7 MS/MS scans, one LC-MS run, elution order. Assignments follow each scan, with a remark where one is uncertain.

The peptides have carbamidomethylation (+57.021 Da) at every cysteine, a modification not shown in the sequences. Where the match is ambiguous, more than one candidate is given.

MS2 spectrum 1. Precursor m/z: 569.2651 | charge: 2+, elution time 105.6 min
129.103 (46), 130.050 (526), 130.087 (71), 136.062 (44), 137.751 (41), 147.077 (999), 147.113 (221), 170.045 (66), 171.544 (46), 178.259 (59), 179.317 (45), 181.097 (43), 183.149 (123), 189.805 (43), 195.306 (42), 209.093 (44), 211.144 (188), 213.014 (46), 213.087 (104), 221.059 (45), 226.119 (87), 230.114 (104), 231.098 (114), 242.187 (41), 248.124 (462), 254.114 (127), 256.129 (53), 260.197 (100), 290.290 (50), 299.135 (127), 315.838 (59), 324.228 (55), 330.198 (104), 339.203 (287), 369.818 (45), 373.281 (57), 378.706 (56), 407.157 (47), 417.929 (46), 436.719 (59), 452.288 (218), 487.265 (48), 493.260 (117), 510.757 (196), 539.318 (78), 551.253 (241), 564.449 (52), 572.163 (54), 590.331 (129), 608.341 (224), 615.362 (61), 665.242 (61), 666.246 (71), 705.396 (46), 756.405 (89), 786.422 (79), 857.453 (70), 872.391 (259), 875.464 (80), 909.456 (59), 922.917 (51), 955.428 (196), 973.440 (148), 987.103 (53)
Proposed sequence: LPLQSS[Phospho]PSTQ - 98%
Matched intensity: 50% | Precursor neutral mass: 1136.516 Da
What each peak is:
129.103 46 ?
130.050 526 y1-NH3
130.087 71 ?
136.062 44 ?
137.751 41 ?
147.077 999 y1
147.113 221 ?
170.045 66 ?
171.544 46 ?
178.259 59 ?
179.317 45 ?
181.097 43 ?
183.149 123 a2
189.805 43 ?
195.306 42 ?
209.093 44 ?
211.144 188 b2
213.014 46 ?
213.087 104 ?
221.059 45 ?
226.119 87 ?
230.114 104 y2-H2O
231.098 114 y2-NH3
242.187 41 ?
248.124 462 y2
254.114 127 ?
256.129 53 ?
260.197 100 ?
290.290 50 ?
299.135 127 ?
315.838 59 ?
324.228 55 b3
330.198 104 ?
339.203 287 int. PLQ
369.818 45 ?
373.281 57 ?
378.706 56 ?
407.157 47 ?
417.929 46 ?
436.719 59 ?
452.288 218 b4
487.265 48 ?
493.260 117 ?
510.757 196 ?
539.318 78 b5
551.253 241 ?
564.449 52 ?
572.163 54 ?
590.331 129 ?
608.341 224 b6-H3PO4
615.362 61 ?
665.242 61 ?
666.246 71 ?
705.396 46 b7-H3PO4
756.405 89 ?
786.422 79 ?
857.453 70 ?
872.391 259 b8-H2O
875.464 80 ?
909.456 59 ?
922.917 51 ?
955.428 196 ?
973.440 148 b9-H2O
987.103 53 ?

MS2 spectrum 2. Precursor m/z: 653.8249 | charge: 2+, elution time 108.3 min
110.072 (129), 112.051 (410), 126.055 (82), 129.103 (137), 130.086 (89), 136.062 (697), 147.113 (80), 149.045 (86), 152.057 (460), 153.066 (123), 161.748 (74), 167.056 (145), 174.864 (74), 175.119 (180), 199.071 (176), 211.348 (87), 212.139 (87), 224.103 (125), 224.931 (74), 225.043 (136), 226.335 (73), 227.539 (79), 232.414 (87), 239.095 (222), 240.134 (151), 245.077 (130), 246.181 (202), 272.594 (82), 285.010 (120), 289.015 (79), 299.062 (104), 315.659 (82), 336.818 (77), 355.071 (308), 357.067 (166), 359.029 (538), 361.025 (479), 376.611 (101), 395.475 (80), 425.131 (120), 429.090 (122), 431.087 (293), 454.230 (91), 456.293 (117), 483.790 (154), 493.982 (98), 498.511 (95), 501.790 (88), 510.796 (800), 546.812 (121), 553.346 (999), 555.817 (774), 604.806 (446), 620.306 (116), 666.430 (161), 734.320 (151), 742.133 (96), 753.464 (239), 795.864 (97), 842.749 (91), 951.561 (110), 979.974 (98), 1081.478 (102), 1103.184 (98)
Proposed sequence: TSS[Phospho]PTSLPPLAR - 90%; or TS[Phospho]SPTSLPPLAR - 5%
Matched intensity: 21% | Precursor neutral mass: 1305.635 Da
What each peak is for the first candidate:
110.072 129 ?
112.051 410 ?
126.055 82 ?
129.103 137 ?
130.086 89 ?
136.062 697 ?
147.113 80 ?
149.045 86 ?
152.057 460 ?
153.066 123 ?
161.748 74 ?
167.056 145 ?
174.864 74 ?
175.119 180 y1
199.071 176 ?
211.348 87 ?
212.139 87 ?
224.103 125 ?
224.931 74 ?
225.043 136 ?
226.335 73 ?
227.539 79 ?
232.414 87 ?
239.095 222 ?
240.134 151 ?
245.077 130 ?
246.181 202 ?
272.594 82 ?
285.010 120 ?
289.015 79 ?
299.062 104 ?
315.659 82 ?
336.818 77 ?
355.071 308 ?
357.067 166 ?
359.029 538 ?
361.025 479 ?
376.611 101 ?
395.475 80 ?
425.131 120 ?
429.090 122 ?
431.087 293 ?
454.230 91 ?
456.293 117 y4
483.790 154 ?
493.982 98 ?
498.511 95 ?
501.790 88 ?
510.796 800 y10-H3PO4²⁺
546.812 121 ?
553.346 999 y5
555.817 774 ?
604.806 446 ?
620.306 116 ?
666.430 161 y6
734.320 151 ?
742.133 96 ?
753.464 239 y7
795.864 97 ?
842.749 91 ?
951.561 110 y9
979.974 98 ?
1081.478 102 ?
1103.184 98 ?

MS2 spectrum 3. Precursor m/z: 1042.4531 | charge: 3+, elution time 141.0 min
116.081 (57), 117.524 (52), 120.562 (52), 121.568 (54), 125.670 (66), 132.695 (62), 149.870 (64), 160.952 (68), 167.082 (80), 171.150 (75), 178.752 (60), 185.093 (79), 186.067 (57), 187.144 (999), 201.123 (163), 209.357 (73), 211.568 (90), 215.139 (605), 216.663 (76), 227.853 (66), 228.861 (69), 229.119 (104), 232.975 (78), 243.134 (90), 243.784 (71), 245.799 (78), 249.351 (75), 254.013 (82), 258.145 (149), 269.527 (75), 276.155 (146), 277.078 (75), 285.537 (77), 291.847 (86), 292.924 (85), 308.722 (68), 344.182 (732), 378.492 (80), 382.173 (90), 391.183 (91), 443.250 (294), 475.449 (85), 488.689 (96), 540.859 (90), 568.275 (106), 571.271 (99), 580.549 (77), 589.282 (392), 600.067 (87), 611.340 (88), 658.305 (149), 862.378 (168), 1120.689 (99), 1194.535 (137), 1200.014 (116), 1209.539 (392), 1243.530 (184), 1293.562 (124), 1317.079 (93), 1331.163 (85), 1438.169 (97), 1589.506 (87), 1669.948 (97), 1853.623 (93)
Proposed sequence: TLEVVSPSQSVTGSAGHT[Phospho]PYYQS[Phospho]PTDEK - 45%; or TLEVVSPSQSVTGS[Phospho]AGHTPYYQS[Phospho]PTDEK - 15%; or TLEVVSPSQS[Phospho]VTGSAGHTPYYQS[Phospho]PTDEK - 10%; or TLEVVSPS[Phospho]QSVTGSAGHTPYYQS[Phospho]PTDEK - 5%
Precursor neutral mass: 3124.337 Da
What each peak is for the first candidate:
116.081 57 ?
117.524 52 ?
120.562 52 ?
121.568 54 ?
125.670 66 ?
132.695 62 ?
149.870 64 ?
160.952 68 ?
167.082 80 int. SP-H2O
171.150 75 ?
178.752 60 ?
185.093 79 int. SP
186.067 57 ?
187.144 999 a2
201.123 163 int. VT
209.357 73 ?
211.568 90 ?
215.139 605 b2
216.663 76 ?
227.853 66 ?
228.861 69 ?
229.119 104 int. EV
232.975 78 ?
243.134 90 int. LE
243.784 71 ?
245.799 78 ?
249.351 75 ?
254.013 82 ?
258.145 149 y2-H2O
269.527 75 ?
276.155 146 y2
277.078 75 ?
285.537 77 ?
291.847 86 ?
292.924 85 ?
308.722 68 ?
344.182 732 b3
378.492 80 ?
382.173 90 ?
391.183 91 y3
443.250 294 b4
475.449 85 ?
488.689 96 ?
540.859 90 ?
568.275 106 ?
571.271 99 y5-H2O
580.549 77 ?
589.282 392 y5
600.067 87 ?
611.340 88 b6-H2O
658.305 149 y6-H3PO4
862.378 168 ?
1120.689 99 ?
1194.535 137 ?
1200.014 116 y22-H3PO4²⁺
1209.539 392 y10-H3PO4
1243.530 184 y23-H3PO4²⁺
1293.562 124 ?
1317.079 93 ?
1331.163 85 ?
1438.169 97 ?
1589.506 87 ?
1669.948 97 ?
1853.623 93 ?

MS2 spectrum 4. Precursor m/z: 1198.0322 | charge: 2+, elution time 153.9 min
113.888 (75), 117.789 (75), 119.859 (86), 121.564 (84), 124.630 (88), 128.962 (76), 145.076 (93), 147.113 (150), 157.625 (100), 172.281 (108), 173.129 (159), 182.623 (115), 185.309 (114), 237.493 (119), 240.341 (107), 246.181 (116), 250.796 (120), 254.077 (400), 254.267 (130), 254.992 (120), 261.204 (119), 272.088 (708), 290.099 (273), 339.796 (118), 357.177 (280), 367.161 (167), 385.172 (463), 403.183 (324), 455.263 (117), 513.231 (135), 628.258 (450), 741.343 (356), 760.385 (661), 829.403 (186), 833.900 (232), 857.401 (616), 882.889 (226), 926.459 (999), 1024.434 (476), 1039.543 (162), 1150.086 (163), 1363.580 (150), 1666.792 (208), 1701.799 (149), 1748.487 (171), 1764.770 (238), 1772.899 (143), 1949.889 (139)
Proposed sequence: DSSIIDPGTEQDLPS[Phospho]PENSSVK - 85%
Matched intensity: 59% | Precursor neutral mass: 2394.050 Da
What each peak is:
113.888 75 ?
117.789 75 ?
119.859 86 ?
121.564 84 ?
124.630 88 ?
128.962 76 ?
145.076 93 ?
147.113 150 y1
157.625 100 ?
172.281 108 ?
173.129 159 ?
182.623 115 ?
185.309 114 ?
237.493 119 ?
240.341 107 ?
246.181 116 y2
250.796 120 ?
254.077 400 ?
254.267 130 ?
254.992 120 ?
261.204 119 ?
272.088 708 b3-H2O
290.099 273 b3
339.796 118 ?
357.177 280 int. QDL
367.161 167 ?
385.172 463 b4-H2O
403.183 324 b4
455.263 117 ?
513.231 135 int. PGTEQ
628.258 450 int. PGTEQD
741.343 356 ?
760.385 661 y7
829.403 186 y8-H3PO4
833.900 232 y16-H3PO4²⁺
857.401 616 ?
882.889 226 y16²⁺
926.459 999 y9-H3PO4
1024.434 476 y9
1039.543 162 y10-H3PO4
1150.086 163 ?
1363.580 150 y12-NH3
1666.792 208 y16-H3PO4
1701.799 149 ?
1748.487 171 ?
1764.770 238 y16
1772.899 143 ?
1949.889 139 ?

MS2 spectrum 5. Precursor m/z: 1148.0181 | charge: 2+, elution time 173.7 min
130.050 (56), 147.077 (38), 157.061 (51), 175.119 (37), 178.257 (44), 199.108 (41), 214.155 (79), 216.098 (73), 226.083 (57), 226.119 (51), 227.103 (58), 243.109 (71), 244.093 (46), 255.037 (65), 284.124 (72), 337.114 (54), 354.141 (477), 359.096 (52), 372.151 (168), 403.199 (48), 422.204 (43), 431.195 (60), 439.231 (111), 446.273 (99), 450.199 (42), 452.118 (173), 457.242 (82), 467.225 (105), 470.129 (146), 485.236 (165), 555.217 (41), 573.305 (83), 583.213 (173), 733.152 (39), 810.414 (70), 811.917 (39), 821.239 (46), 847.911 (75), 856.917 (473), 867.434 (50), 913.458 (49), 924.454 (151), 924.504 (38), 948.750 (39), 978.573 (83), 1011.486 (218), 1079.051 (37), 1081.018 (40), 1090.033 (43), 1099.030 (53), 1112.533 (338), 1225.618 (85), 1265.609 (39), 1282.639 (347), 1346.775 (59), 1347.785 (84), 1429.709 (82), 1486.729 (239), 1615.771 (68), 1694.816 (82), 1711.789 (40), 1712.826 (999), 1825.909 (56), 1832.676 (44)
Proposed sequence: SS[Phospho]SQIPEGFGLTSGGSNYSLAR - 80%; or S[Phospho]SSQIPEGFGLTSGGSNYSLAR - 15%
Precursor neutral mass: 2294.022 Da
What each peak is for the first candidate:
130.050 56 ?
147.077 38 ?
157.061 51 b2-H3PO4
175.119 37 y1
178.257 44 ?
199.108 41 int. PE-CO
214.155 79 ?
216.098 73 int. SQ
226.083 57 ?
226.119 51 ?
227.103 58 int. PE
243.109 71 ?
244.093 46 b3-H3PO4
255.037 65 b2
284.124 72 int. PEG
337.114 54 ?
354.141 477 ?
359.096 52 ?
372.151 168 b4-H3PO4
403.199 48 ?
422.204 43 ?
431.195 60 int. PEGF
439.231 111 ?
446.273 99 y4
450.199 42 ?
452.118 173 b4-H2O
457.242 82 ?
467.225 105 ?
470.129 146 b4
485.236 165 b5-H3PO4
555.217 41 a5
573.305 83 ?
583.213 173 b5
733.152 39 ?
810.414 70 y7
811.917 39 ?
821.239 46 ?
847.911 75 y17-H2O²⁺
856.917 473 y17²⁺
867.434 50 y8
913.458 49 y18²⁺
924.454 151 y9
924.504 38 ?
948.750 39 ?
978.573 83 ?
1011.486 218 y10
1079.051 37 ?
1081.018 40 ?
1090.033 43 ?
1099.030 53 precursor-H3PO4²⁺
1112.533 338 y11
1225.618 85 y12
1265.609 39 y13-NH3
1282.639 347 y13
1346.775 59 ?
1347.785 84 ?
1429.709 82 y14
1486.729 239 y15
1615.771 68 y16
1694.816 82 y17-H2O
1711.789 40 ?
1712.826 999 y17
1825.909 56 y18
1832.676 44 ?

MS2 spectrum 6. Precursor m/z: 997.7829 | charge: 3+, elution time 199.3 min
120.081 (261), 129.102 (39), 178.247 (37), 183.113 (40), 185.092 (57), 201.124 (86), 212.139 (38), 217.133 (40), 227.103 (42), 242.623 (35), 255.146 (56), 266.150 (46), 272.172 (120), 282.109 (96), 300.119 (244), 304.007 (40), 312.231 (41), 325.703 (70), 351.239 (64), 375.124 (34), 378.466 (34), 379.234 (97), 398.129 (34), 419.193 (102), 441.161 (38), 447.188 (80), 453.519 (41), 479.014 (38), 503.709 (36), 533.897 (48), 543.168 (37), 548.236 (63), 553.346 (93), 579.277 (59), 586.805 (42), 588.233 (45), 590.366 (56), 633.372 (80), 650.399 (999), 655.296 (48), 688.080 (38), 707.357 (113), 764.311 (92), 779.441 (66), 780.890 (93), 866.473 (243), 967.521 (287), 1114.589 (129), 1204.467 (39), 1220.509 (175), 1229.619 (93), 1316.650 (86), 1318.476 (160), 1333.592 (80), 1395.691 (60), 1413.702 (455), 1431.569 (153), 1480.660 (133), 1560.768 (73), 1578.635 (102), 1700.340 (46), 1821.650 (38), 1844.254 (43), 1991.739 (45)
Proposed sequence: KTSFDQDS[Phospho]DVDIFPSDFTSEPPALPR - 95%
Matched intensity: 79% | Precursor neutral mass: 2990.327 Da
What each peak is:
120.081 261 immonium F
129.102 39 ?
178.247 37 ?
183.113 40 ?
185.092 57 int. PS
201.124 86 ?
212.139 38 b2-H2O
217.133 40 ?
227.103 42 int. EP
242.623 35 ?
255.146 56 y2-NH3
266.150 46 int. PPA
272.172 120 y2
282.109 96 int. PSD-H2O
300.119 244 int. PSD
304.007 40 ?
312.231 41 ?
325.703 70 y6²⁺
351.239 64 ?
375.124 34 ?
378.466 34 ?
379.234 97 int. PPAL
398.129 34 ?
419.193 102 ?
441.161 38 ?
447.188 80 int. FPSD
453.519 41 ?
479.014 38 ?
503.709 36 b9-H3PO4²⁺
533.897 48 ?
543.168 37 ?
548.236 63 int. PSDFT
553.346 93 y5
579.277 59 b5
586.805 42 ?
588.233 45 ?
590.366 56 ?
633.372 80 y6-NH3
650.399 999 y6
655.296 48 ?
688.080 38 ?
707.357 113 y13²⁺
764.311 92 ?
779.441 66 y7
780.890 93 y14²⁺
866.473 243 y8
967.521 287 y9
1114.589 129 y10
1204.467 39 ?
1220.509 175 b11-H3PO4
1229.619 93 y11
1316.650 86 y12
1318.476 160 b11
1333.592 80 b12-H3PO4
1395.691 60 y13-H2O
1413.702 455 y13
1431.569 153 b12
1480.660 133 b13-H3PO4
1560.768 73 y14
1578.635 102 b13
1700.340 46 ?
1821.650 38 ?
1844.254 43 ?
1991.739 45 ?

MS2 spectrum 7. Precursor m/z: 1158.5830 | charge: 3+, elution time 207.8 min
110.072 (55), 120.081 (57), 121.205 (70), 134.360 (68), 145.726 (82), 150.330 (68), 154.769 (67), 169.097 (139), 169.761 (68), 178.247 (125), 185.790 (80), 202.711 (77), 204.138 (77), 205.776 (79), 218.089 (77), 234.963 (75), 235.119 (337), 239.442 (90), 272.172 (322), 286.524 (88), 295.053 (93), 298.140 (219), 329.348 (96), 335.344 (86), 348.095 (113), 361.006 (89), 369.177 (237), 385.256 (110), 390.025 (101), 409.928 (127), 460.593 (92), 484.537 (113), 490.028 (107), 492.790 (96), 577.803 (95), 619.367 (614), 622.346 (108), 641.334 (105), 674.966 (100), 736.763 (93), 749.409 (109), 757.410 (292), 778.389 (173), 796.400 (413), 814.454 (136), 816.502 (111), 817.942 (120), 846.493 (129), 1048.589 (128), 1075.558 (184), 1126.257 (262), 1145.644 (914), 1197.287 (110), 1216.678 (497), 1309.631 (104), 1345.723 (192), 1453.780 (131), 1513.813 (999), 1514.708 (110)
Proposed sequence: HPPSYTLPLS[Phospho]PVLS[Phospho]PTLPAEAPTTQVPHLPR - 80%; or HPPSYTLPLS[Phospho]PVLSPT[Phospho]LPAEAPTTQVPHLPR - 5%
Precursor neutral mass: 3472.727 Da
What each peak is for the first candidate:
110.072 55 immonium H
120.081 57 ?
121.205 70 ?
134.360 68 ?
145.726 82 ?
150.330 68 ?
154.769 67 ?
169.097 139 int. PA
169.761 68 ?
178.247 125 ?
185.790 80 ?
202.711 77 ?
204.138 77 ?
205.776 79 ?
218.089 77 ?
234.963 75 ?
235.119 337 b2
239.442 90 ?
272.172 322 y2
286.524 88 ?
295.053 93 ?
298.140 219 int. PAE
329.348 96 ?
335.344 86 ?
348.095 113 ?
361.006 89 ?
369.177 237 int. PAEA
385.256 110 y3
390.025 101 ?
409.928 127 ?
460.593 92 ?
484.537 113 ?
490.028 107 ?
492.790 96 ?
577.803 95 ?
619.367 614 y5
622.346 108 ?
641.334 105 ?
674.966 100 ?
736.763 93 ?
749.409 109 ?
757.410 292 y14²⁺
778.389 173 b7-H2O
796.400 413 b7
814.454 136 ?
816.502 111 ?
817.942 120 ?
846.493 129 y7
1048.589 128 y9
1075.558 184 b10-H3PO4
1126.257 262 ?
1145.644 914 y10
1197.287 110 ?
1216.678 497 y11
1309.631 104 ?
1345.723 192 y12
1453.780 131 ?
1513.813 999 y14
1514.708 110 ?

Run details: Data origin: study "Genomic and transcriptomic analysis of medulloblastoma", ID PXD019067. The material is from Mus musculus. Primary cerebellar neural progenitor cells, trypsin digestion, phosphopeptide analysis; nano-LC (EASY-nLC 1200, PepMap C18, 260 min gradient) on Orbitrap Fusion Lumos, data-dependent HCD MS/MS, label-free; PEAKS Studio 8.5. Experimental condition: material: cerebellar neural progenitor cells (primary culture); extract: phosphopeptides. The protease here was trypsin.